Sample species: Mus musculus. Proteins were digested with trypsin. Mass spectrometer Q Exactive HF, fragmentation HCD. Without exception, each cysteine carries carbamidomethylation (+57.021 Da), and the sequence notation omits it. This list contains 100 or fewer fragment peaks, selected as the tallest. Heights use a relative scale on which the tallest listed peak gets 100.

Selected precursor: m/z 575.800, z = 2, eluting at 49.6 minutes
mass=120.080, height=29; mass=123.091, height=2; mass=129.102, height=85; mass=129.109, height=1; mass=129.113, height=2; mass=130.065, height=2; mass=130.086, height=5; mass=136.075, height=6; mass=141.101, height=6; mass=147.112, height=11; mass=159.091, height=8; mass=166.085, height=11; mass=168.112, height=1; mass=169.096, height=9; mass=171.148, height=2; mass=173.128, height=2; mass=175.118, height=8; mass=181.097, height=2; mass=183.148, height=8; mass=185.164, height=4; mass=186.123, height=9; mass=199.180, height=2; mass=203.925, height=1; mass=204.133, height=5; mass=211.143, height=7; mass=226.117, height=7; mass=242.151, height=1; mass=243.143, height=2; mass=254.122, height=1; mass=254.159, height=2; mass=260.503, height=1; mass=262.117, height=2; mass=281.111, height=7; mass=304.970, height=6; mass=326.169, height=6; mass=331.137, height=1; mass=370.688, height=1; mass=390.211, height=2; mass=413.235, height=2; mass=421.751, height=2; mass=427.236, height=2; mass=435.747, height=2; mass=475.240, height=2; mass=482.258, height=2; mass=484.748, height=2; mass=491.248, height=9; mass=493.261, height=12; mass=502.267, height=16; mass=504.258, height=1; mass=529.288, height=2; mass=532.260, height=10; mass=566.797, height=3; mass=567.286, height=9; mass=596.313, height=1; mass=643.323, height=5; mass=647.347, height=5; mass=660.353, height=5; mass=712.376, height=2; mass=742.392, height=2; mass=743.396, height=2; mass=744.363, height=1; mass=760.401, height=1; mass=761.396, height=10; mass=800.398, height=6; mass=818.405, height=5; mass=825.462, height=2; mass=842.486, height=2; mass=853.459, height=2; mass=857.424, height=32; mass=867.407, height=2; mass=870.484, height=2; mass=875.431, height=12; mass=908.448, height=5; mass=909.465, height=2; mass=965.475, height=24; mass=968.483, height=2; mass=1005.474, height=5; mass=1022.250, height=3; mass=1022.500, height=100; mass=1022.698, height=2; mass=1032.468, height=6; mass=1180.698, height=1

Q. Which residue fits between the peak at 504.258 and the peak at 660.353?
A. Measured gap 156.095 versus residue mass 156.101: a match to arginine (R).

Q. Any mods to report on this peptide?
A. No.

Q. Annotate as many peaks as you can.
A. 166.085 = y1; 281.111 = y2; 491.248 = y4; 647.347 = y5; 761.396 = y6; 908.448 = y7; 965.475 = y8; 1022.500 = y9; 186.123 = b2; 243.143 = b3; 390.211 = b4; 504.258 = b5; 660.353 = b6; 870.484 = b8; 435.747 = b8++; 493.261 = b9++; 744.363 = y6-NH3; 1005.474 = y9-NH3; 168.112 = b2-H2O; 169.096 = b2-NH3; 226.117 = b3-NH3; 643.323 = b6-NH3; 853.459 = b8-NH3; 427.236 = b8-NH3++; 968.483 = b9-NH3; 484.748 = b9-NH3++; 566.797 = precursor-H2O++; 567.286 = precursor-NH3++; 183.148 = internal PL-CO; 211.143 = internal PL; 254.159 = internal RP; 262.117 = internal FN; 326.169 = internal PLD; 475.240 = internal GFNR; 120.080 = immonium F; 129.113 = immonium R

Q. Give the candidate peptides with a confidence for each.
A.
#1 KGGFNRPLDF | very high

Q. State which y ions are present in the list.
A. y1, y2, y4, y5, y6, y7, y8 and y9.